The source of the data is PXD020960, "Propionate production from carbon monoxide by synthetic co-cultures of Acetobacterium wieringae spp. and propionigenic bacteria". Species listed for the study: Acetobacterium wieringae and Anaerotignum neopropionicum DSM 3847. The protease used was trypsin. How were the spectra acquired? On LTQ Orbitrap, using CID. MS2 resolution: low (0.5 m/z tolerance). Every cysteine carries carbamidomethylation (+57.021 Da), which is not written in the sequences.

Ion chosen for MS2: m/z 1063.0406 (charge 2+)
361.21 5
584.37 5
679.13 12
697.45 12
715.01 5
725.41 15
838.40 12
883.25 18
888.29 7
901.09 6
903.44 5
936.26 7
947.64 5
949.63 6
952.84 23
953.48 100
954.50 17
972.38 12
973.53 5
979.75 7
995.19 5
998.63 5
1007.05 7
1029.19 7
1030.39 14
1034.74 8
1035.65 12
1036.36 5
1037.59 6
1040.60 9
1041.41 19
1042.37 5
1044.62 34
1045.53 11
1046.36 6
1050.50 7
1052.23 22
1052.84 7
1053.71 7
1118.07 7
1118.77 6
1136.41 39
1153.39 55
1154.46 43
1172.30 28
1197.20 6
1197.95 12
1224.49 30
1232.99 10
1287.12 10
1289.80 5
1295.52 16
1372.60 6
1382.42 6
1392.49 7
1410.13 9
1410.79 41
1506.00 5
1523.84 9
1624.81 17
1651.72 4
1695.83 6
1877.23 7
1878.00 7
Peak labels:
361.21,y3 +ITK
725.41,y6 +NSY
838.40,y7 +I
953.48,y8 +D
1052.23,y9 +V
1153.39,y10 +T
1224.49,y11 +A
1295.52,y12 +A
1410.79,y13 +D
1523.84,y14 +I
1624.81,y15 +T
1695.83,y16 +A
998.63,y19(2+) +TAQ
972.38,b10
1172.30,b12 +TV
936.26,y8-17
1035.65,y9-17
1136.41,y10-17
1392.49,y13-18
903.44,y17-18(2+)
584.37,b6-18
883.25,b9-18
1382.42,b14-18
1372.60,a14
954.50,y8 13C
973.53,b10 13C
1154.46,y10 13C
Plausible peptides:
  ETAQATIDAATVDINSYITK (99%)
Formula: C91H149N23O35; Calculated monoisotopic mass: 2124.0586 Da; Bond coverage: 13 of 19; Taxon: Acetobacterium wieringae; Neutral mass: 2124.067 Da; Stretches of unproven order: T2-Q4, N15-Y17, I18-K20